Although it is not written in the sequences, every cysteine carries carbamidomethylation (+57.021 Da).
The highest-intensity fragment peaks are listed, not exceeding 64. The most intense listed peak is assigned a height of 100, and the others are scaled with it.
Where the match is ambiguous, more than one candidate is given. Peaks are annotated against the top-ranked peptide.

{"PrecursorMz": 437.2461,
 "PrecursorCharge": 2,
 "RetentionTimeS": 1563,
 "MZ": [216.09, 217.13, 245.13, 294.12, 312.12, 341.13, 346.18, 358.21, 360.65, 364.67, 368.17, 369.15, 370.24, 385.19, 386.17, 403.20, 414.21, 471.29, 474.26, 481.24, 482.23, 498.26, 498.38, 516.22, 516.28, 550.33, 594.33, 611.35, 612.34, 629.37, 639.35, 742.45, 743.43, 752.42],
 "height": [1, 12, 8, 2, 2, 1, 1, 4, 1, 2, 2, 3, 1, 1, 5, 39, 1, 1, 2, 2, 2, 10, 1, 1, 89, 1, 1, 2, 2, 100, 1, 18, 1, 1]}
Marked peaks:
217.13: a2
245.13: b2
358.21: b3
385.19: y3-H2O
386.17: y3-NH3
403.20: y3
471.29: b4
516.28: y4
612.34: y5-NH3
629.37: y5
Peptide: PFIINNR, probability 90%
Molecular formula: C40H64N12O10 | Theoretical neutral mass: 872.4868 Da | Precursor mass error: -10.5 ppm | Matched intensity: 80% | Bonds covered: 3 of 6 | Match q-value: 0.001

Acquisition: Peptides were generated by digestion with trypsin.